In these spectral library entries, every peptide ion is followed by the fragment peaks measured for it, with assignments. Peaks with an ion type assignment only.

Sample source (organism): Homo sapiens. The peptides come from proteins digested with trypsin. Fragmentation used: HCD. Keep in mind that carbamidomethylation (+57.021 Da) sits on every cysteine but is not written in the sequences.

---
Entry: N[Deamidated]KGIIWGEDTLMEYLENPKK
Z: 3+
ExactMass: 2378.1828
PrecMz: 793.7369
ms2:
  129.103: 683  # y1-H2O
  130.087: 105  # y1-NH3
  136.076: 376  # immonium Y
  147.113: 179  # y1
  159.092: 350  # immonium W
  171.113: 77  # internal-GI
  226.120: 281  # b2-H2O
  226.155: 540  # internal-PK
  233.096: 88  # internal-ME-CO
  244.130: 149  # b2
  261.090: 244  # internal-ME
  272.175: 82  # internal-IW-CO
  275.209: 112  # y2
  283.141: 89  # b3-H2O
  284.197: 96  # internal-GII
  300.171: 139  # internal-IW
  301.150: 122  # b3
  372.261: 628  # y3
  386.241: 268  # a4
  414.235: 299  # b4
  446.250: 80  # y7^2
  469.279: 95  # y4-NH3
  470.276: 79  # internal-GIIW
  486.303: 443  # y4
  488.177: 150  # internal-WGED
  499.325: 161  # a5
  501.764: 84  # y8-H2O^2
  527.321: 353  # b5
  558.273: 126  # b10^2
  576.295: 85  # y9^2
  597.337: 101  # y5-H2O
  615.347: 589  # y5
  713.397: 225  # b6
  728.431: 680  # y6
  833.902: 143  # y14^2
  891.494: 1000  # y7
  899.462: 83  # b8
  926.947: 219  # y15^2
  927.441: 280  # y15^2 iso1
  983.486: 156  # y16^2
  1002.522: 157  # y8-H2O
  1003.509: 132  # y8-NH3
  1014.489: 138  # b9
  1020.536: 935  # y8
  1097.530: 203  # b10-H2O
  1115.540: 438  # b10
  1151.576: 802  # y9
  1210.616: 87  # b11-H2O
  1228.624: 319  # b11
  1264.659: 199  # y10
  1488.707: 90  # b13
  1489.720: 97  # b13 iso1
  1666.809: 149  # y14
Reliability: 99%